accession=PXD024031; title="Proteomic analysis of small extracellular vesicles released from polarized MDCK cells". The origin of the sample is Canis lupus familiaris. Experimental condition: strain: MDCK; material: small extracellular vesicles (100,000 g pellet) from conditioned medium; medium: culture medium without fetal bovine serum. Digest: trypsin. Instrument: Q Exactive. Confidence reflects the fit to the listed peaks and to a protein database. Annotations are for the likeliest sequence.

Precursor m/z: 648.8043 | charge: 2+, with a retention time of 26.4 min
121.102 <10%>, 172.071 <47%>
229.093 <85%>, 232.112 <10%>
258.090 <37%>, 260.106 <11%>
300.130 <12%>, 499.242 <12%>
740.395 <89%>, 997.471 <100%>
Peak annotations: 740.395 = y6, 997.471 = y8, 499.242 = y8(2+), 172.071 = b2, 229.093 = b3, 300.130 = b4, 258.090 = internal-PC[Carbamidomethyl]
Top candidate: NGGAPC[Carbamidomethyl]PPLEER
P(correct): 90%
Chemical formula: C53H85N17O19S
Calculated mass: 1295.5928 Da
Mass error: +0.9 ppm
Share of listed intensity explained: 93%
Cleavages seen: 4 of 11
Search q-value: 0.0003
From protein: Somatomedin B and thrombospondin type 1 domain containing (SBSPON, A0A8C0MTQ2)
Protein positions: 107-118
Organism: Canis lupus
Observed mass: 1295.594 Da
Residues whose order the peaks leave open: N1-G2, P5-C6, P7-R12